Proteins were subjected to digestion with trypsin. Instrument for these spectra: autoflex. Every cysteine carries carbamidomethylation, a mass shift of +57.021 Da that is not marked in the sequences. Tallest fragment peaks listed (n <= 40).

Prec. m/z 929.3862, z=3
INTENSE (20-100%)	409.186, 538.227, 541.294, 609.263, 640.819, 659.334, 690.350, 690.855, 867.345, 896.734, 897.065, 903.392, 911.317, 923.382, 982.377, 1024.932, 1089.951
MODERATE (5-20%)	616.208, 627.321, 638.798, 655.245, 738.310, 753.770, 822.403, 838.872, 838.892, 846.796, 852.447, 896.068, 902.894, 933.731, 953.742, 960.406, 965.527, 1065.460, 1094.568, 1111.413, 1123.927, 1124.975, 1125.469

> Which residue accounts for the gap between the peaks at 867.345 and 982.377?
The residue mass of aspartate (D) is 115.027, which matches the gap of 115.032.

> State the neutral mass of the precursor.
A neutral mass of 2785.137 Da follows from (m/z − 1.00728) × 3.

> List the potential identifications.
KLPSDPDVLEGEVT[Phospho]DEDEEAEM[Oxidation]SR - 99%

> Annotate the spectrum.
{"y3 +M[Oxidation]SR": 409.186, "y4 +E": 538.227, "y5 +A": 609.263, "y6 +E": 738.310, "y7 +E": 867.345, "y8 +D": 982.377, "y9 +E": 1111.413, "y12 2+ +VT[Phospho]D": 753.770, "y14 2+ +GE": 846.796, "y15 2+ +E": 911.317, "b5": 541.294, "b8 +PDV": 852.447, "b9 +L": 965.527, "b10 +E": 1094.568, "b12 2+ +GE": 640.819, "b13 2+ +V": 690.350, "b16 2+ +T[Phospho]DE": 902.894, "b17 2+ +D": 960.406, "b18 2+ +E": 1024.932, "b20 2+ +EA": 1124.975, "y11-H3PO4 2+": 655.245, "parent-H3PO4 3+": 896.734, "parent-H2O 3+": 923.382, "b13 2+ isotope": 690.855, "parent-H3PO4 3+ isotope": 897.065, "b16 2+ isotope": 903.392, "b20 2+ isotope": 1125.469}